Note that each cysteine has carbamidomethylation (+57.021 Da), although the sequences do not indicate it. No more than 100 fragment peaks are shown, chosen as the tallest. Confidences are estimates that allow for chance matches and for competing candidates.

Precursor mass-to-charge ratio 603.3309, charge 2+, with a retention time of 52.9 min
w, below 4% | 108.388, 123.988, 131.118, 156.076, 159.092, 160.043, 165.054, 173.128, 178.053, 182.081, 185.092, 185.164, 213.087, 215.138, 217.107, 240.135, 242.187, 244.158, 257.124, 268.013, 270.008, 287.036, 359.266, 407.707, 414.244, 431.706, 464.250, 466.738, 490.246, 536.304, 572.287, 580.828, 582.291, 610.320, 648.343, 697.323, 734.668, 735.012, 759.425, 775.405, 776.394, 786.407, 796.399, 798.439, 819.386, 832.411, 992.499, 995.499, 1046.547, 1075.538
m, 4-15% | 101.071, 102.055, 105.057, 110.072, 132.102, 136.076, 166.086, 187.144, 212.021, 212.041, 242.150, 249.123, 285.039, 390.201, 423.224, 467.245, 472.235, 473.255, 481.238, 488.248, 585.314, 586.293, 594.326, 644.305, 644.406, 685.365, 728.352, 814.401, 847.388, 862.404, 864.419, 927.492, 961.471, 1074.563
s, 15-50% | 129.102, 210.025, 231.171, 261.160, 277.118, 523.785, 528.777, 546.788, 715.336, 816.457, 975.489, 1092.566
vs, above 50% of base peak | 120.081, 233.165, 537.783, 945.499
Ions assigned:
- 132.102: y1 +L
- 231.171: y2 +V
- 359.266: y3 +K
- 644.406: y5 +RE
- 816.457: y7 +GD
- 945.499: y8 +E
- 473.255: y8++
- 1092.566: y9 +F
- 546.788: y9++
- 261.160: b2 +LF
- 390.201: b3 +E
- 847.388: b7
- 975.489: b8 +K
- 488.248: b8++
- 1074.563: b9 +V
- 537.783: b9++
- 798.439: y7-H2O
- 927.492: y8-H2O
- 464.250: y8-H2O++
- 1075.538: y9-NH3
- 528.777: b9-H2O++
- 233.165: a2
- 594.326: precursor-H2O++
- 249.123: int(FE-CO)
- 277.118: int(FE)
- 414.244: int(REK)
- 102.055: imm E
- 120.081: imm F
Best match: LFEGDREKVL, confident
PTMs: none
Precursor error: +1.7 ppm
Matched intensity: 60%
Cleavages seen: 7 of 9
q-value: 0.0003
Protein match: Alkyldihydroxyacetonephosphate synthase, peroxisomal (AGPS, O00116)
Residues: 469-478
Species: Homo sapiens
Observed mass: 1204.647 Da
Order not shown by the fragments: G4-D5, R6-E7

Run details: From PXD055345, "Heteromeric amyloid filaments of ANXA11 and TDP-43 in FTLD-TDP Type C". Sample: Homo sapiens. Enzymatic digestion was performed using chymotrypsin. Recorded with HCD fragmentation (instrument: Q Exactive Plus).